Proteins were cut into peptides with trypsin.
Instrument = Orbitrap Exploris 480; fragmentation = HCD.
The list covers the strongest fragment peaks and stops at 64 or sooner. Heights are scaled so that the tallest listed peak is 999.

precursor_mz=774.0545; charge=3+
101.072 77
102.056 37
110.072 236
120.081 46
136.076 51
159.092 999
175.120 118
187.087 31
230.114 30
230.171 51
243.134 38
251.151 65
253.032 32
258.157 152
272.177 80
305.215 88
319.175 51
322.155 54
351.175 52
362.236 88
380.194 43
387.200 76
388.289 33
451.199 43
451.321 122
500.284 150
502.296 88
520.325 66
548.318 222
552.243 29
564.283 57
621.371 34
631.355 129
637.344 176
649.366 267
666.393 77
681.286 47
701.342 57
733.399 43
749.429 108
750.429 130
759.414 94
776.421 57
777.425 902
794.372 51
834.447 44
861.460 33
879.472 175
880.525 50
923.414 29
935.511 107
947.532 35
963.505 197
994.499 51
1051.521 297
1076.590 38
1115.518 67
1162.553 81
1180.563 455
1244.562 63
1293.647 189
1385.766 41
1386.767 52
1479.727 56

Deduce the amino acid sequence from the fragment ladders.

A neutral mass of 2319.142 Da follows from the precursor at m/z 774.0545 with charge 3+.

y series, C-terminal residue first, counted from water plus a proton (19.018):
y1 175.120: +156.102 = R
y2 322.155: +147.035 = M(+15.99)
y3 451.199: +129.044 = E
y4 564.283: +113.084 = L/I
y5 701.342: +137.059 = H
y(n) 1115.518: +414.176 = residues left unassigned
y(n) 1244.562: +129.044 = E
MH+ minus the last y ion: 1075.59 = residues left unassigned

b series, N-terminal residue first, counted from a proton (1.007):
b1 362.236: +361.229 = G with the terminal +304.21
b2 548.318: +186.082 = W
b3 649.366: +101.048 = T
b4 777.425: +128.059 = Q
b5 963.505: +186.080 = W
b6 1076.590: +113.085 = L/I

Reading, N- to C-terminus: (tmtpro)-GWTQWLE[414.176]HLEM(ox)R (unresolved stretches are given as masses). L = Leu or Ile.

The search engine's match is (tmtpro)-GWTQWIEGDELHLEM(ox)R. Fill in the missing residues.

414.176 = GDEL (calculated 414.175)
Peptide mass: 2319.128 Da (calculated).

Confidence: near certain
Fragment matches: 175.120 -> y1, 322.155 -> y2, 451.199 -> y3, 564.283 -> y4, 701.342 -> y5, 351.175 -> y5++, 1115.518 -> y9, 1244.562 -> y10, 362.236 -> b1, 548.318 -> b2, 649.366 -> b3, 777.425 -> b4, 963.505 -> b5, 1076.590 -> b6, 258.157 -> y2-CH4SO, 387.200 -> y3-CH4SO, 500.284 -> y4-CH4SO, 637.344 -> y5-CH4SO, 319.175 -> y5-CH4SO++, 750.429 -> y6-CH4SO, 879.472 -> y7-CH4SO, 994.499 -> y8-CH4SO, 1051.521 -> y9-CH4SO, 1180.563 -> y10-CH4SO, 1293.647 -> y11-CH4SO, 1479.727 -> y12-CH4SO, 631.355 -> b3-H2O, 759.414 -> b4-H2O, 520.325 -> a2, 621.371 -> a3, 749.429 -> a4, 935.511 -> a5, 230.114 -> internal TQ, 243.134 -> internal IE, 251.151 -> internal LH, 380.194 -> internal ELH, 101.072 -> Q immonium, 102.056 -> E immonium, 110.072 -> H immonium, 159.092 -> W immonium, 305.215 -> cleaved tag